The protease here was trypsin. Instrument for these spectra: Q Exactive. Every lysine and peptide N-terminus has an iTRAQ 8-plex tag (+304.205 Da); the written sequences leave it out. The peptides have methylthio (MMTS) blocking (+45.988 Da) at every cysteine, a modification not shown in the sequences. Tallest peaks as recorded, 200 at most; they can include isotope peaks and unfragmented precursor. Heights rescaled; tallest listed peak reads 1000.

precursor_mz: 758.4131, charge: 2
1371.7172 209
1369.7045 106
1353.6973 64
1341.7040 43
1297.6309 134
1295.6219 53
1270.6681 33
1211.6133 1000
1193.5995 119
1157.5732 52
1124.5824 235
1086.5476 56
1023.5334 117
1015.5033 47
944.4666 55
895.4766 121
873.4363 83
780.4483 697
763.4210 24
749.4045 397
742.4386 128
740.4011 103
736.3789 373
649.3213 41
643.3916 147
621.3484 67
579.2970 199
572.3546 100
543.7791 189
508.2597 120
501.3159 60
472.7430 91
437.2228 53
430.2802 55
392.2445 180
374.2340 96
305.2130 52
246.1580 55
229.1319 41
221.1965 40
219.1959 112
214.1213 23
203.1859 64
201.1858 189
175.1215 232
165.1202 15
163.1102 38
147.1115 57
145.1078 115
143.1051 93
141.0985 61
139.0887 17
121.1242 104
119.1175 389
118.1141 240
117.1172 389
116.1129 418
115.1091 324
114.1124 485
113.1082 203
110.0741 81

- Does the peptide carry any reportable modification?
  No, nothing to report.

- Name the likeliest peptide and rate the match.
    STQDHAAAAIAR: secure

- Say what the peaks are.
  780.45 -> y8+ | 114.11 -> reporter | 116.11 -> reporter | 749.40 -> p-H2O++ | 117.12 -> reporter | 119.12 -> reporter | 736.38 -> b4+ | 115.11 -> reporter | 118.11 -> reporter | 1124.58 -> y11+ | 175.12 -> y1+ | 113.11 -> reporter | 579.30 -> b9++ | 543.78 -> b8++ | 392.24 -> b1+ | 643.39 -> y7+ | 895.48 -> y9+ | 508.26 -> b7++ | 1023.53 -> y10+ | 572.35 -> y6+ | 472.74 -> b6++ | 873.44 -> b5+ | 110.07 -> Imm-H | 621.35 -> b3+ | 501.32 -> y5+ | 1086.55 -> b8+ | 246.16 -> y2+ | 944.47 -> b6+ | 430.28 -> y4+ | 305.21 -> whole tag | 1157.57 -> b9+ | 1015.50 -> b7+ | 1341.70 -> b11+ | 229.13 -> y2-NH3+ | 1270.67 -> b10+ | 763.42 -> y8-NH3+

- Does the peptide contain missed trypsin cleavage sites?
  No missed cleavages.

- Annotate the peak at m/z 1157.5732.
  The peak at m/z 1157.5732 is the ion b9+, which here means the first 9 residues (STQDHAAAA), charge 1+.

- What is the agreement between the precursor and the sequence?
  Calculation gives m/z 758.4127, hence an error of +0.6 ppm.